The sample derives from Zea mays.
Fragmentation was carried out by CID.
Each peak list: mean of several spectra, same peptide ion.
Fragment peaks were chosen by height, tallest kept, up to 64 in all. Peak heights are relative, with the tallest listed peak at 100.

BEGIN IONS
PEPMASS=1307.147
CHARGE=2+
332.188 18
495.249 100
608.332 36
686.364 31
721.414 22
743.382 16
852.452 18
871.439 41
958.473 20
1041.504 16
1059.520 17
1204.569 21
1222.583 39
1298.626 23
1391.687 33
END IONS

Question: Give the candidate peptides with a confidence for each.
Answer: IIETTQGQSTYPADQQMLIYQGK
Probability: 99%
Other possibilities: none close

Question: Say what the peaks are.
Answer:
332.19: y3+
495.25: y4+
608.33: y5+
686.36: b6+
721.41: y6+
743.38: b7+
852.45: y7+
871.44: b8+
958.47: b9+
1041.50: b10-H2O+
1059.52: b10+
1204.57: b11-H2O+
1222.58: b11+
1298.63: precursor-NH3++
1391.69: y12+

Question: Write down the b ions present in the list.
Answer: b6, b7, b8, b9, b10 and b11.